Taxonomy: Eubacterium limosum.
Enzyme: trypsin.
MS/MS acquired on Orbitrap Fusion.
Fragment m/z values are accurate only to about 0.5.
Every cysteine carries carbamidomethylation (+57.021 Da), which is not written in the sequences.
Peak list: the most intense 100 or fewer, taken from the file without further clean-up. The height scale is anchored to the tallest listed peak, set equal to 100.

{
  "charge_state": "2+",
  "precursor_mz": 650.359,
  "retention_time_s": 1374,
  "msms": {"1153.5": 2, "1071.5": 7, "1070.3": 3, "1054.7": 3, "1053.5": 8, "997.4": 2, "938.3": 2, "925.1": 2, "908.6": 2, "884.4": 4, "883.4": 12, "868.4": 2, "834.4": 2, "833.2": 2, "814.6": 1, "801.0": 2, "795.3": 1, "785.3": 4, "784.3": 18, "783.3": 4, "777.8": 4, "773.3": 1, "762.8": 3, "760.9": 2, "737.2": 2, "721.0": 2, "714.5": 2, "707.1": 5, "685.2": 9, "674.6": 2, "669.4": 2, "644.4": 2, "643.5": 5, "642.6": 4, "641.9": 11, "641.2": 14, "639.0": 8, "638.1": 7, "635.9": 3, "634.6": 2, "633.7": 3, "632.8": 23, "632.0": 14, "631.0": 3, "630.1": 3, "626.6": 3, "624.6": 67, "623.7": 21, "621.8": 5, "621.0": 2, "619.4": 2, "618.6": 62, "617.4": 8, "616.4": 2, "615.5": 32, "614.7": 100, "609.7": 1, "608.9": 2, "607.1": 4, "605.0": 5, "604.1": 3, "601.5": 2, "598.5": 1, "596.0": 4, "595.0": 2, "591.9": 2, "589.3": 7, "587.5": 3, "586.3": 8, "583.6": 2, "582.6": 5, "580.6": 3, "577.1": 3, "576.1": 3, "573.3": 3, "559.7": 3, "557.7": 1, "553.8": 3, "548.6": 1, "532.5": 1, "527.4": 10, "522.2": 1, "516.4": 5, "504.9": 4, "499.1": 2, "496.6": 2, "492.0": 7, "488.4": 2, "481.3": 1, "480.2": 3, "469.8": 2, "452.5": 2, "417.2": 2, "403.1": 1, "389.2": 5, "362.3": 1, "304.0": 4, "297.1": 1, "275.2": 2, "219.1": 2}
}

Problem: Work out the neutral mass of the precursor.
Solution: Taking the proton mass 1.00728 off the m/z and then multiplying by 2 gives 1298.703 Da.

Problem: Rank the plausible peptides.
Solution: M[Oxidation]VGIVVVSHSQK (confident)

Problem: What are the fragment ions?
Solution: 304.0 = b3 | 389.2 = a4 | 417.2 = b4 | 516.4 = b5 | 527.4 = y10^2 | 586.3 = y5 | 587.5 = y5+i | 641.2 = prec-H2O^2 | 685.2 = y6 | 714.5 = b7 | 783.3 = b8-H2O | 784.3 = y7 | 785.3 = y7+i | 883.4 = y8 | 884.4 = y8+i | 1053.5 = y10 | 1054.7 = y10+i | 1153.5 = b11

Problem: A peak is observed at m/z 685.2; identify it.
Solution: The peak at m/z 685.2 belongs to y6, i.e. the last 6 residues (VSHSQK), charge 1+.